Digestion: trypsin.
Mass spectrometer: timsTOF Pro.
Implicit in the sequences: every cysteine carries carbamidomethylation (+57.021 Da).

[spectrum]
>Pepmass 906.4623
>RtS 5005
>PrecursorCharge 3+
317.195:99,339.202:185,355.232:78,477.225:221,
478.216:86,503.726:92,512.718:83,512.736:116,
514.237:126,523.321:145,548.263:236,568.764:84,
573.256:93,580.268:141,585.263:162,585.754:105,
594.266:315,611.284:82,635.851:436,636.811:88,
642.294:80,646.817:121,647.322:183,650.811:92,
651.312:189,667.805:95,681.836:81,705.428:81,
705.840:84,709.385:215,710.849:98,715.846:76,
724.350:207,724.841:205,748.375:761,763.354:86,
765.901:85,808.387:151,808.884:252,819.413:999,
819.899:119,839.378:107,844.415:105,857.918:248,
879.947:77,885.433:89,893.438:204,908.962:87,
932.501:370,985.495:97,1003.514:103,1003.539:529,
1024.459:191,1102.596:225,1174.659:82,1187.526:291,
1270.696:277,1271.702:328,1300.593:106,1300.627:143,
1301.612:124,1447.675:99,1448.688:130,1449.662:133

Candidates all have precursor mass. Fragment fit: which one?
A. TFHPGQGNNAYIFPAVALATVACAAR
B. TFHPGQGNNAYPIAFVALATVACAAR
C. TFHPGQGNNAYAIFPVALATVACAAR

(A)
Totals of matched b and y ions: 25 for A, 18 for B and 18 for C.

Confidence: firm
Interpreted peaks: 317.20 -> y3; 477.23 -> y4; 548.26 -> y5; 647.32 -> y6; 748.38 -> y7; 819.41 -> y8; 932.50 -> y9; 1003.54 -> y10; 1102.60 -> y11; 1270.70 -> y13; 635.85 -> y13++; 709.39 -> y14++; 839.38 -> b8; 1024.46 -> b10; 512.74 -> b10++; 1187.53 -> b11; 594.27 -> b11++; 1300.59 -> b12; 650.81 -> b12++; 1447.68 -> b13; 724.35 -> b13++; 808.39 -> b15++; 857.92 -> b16++; 893.44 -> b17++; 985.50 -> b19++; 503.73 -> b10-H2O++; 585.26 -> b11-H2O++; 585.75 -> b11-NH3++; 642.29 -> b12-NH3++; 339.20 -> int PAVA; 355.23 -> int AVAL; 523.32 -> int PAVALA; 808.88 -> b15++ 13C; 1271.70 -> y13 13C; 1448.69 -> b13 13C